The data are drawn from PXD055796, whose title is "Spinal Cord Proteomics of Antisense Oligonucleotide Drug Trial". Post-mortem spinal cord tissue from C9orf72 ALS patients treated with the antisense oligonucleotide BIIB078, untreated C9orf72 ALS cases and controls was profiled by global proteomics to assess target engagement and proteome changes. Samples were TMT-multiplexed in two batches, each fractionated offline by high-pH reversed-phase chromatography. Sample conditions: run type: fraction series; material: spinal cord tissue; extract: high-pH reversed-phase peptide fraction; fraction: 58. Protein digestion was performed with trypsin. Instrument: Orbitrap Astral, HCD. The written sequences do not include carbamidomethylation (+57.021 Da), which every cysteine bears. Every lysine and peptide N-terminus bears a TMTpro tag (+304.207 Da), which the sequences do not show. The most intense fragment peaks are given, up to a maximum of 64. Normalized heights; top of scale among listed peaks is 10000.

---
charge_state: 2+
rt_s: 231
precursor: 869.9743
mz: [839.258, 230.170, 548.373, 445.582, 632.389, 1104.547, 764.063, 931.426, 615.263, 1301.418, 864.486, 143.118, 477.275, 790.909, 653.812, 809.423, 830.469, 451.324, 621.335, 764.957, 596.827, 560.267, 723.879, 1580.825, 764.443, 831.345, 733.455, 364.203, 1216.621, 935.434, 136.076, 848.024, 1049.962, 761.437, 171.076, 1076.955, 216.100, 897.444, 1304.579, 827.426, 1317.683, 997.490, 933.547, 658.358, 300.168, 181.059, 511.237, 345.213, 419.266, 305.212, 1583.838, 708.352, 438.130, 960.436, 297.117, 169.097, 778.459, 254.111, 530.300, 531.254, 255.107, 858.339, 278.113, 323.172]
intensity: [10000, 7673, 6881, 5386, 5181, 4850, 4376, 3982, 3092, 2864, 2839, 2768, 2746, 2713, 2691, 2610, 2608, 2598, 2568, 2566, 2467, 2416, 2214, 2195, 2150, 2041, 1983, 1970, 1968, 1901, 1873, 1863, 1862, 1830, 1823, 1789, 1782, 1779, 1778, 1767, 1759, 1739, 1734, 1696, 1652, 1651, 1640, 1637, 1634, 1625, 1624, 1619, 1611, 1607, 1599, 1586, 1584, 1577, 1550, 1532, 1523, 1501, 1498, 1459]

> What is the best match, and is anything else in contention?
#1 VLDENDNSPK: 99%

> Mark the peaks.
305.21 (intact tag) | 451.32 (y1) | 548.37 (y2) | 632.39 (b3) | 761.44 (b4) | 864.49 (y5) | 1104.55 (b7) | 1317.68 (y9-H2O)

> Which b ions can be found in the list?
b3, b4 and b7.

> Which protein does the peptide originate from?
Protocadherin-9 (PCDH9, Q9HC56), residues 562 to 571.

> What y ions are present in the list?
y1, y2 and y5.

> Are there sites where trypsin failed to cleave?
No missed cleavages.